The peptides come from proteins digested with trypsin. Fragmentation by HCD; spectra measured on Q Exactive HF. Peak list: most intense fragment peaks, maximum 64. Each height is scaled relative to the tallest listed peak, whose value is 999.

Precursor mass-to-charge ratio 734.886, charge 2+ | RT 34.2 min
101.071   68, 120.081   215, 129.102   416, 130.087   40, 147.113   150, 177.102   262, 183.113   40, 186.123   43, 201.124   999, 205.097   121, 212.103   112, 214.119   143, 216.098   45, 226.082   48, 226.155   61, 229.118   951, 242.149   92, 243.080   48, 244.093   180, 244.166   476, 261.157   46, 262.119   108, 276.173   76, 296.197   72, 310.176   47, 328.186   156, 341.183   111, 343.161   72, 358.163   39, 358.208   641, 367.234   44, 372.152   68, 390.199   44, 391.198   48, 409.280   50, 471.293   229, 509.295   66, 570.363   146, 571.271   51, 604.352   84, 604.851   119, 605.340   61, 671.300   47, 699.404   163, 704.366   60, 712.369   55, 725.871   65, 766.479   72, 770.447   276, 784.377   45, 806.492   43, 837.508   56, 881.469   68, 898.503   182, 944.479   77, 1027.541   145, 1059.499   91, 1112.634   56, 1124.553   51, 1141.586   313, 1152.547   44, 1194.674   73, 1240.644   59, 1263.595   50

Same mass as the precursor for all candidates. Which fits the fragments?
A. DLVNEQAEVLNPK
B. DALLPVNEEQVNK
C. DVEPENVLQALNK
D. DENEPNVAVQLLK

Chosen: A (DLVNEQAEVLNPK).

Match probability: 0.99
Labelled peaks: 147.113 (y1 +K); 244.166 (y2 +P); 358.208 (y3 +N); 471.293 (y4 +L); 570.363 (y5 +V); 699.404 (y6 +E); 770.447 (y7 +A); 898.503 (y8 +Q); 1027.541 (y9 +E); 1141.586 (y10 +N); 1240.644 (y11 +V); 229.118 (b2 +DL); 328.186 (b3 +V); 571.271 (b5 +NE); 129.102 (y1-H2O); 130.087 (y1-NH3); 226.155 (y2-H2O); 341.183 (y3-NH3); 881.469 (y8-NH3); 1124.553 (y10-NH3); 310.176 (b3-H2O); 201.124 (a2); 186.123 (int. VN-CO); 212.103 (int. NP); 214.119 (int. VN); 216.098 (int. NE-CO); 226.082 (int. NE-H2O); 244.093 (int. NE); 343.161 (int. VNE); 372.152 (int. NEQ); 101.071 (immonium Q)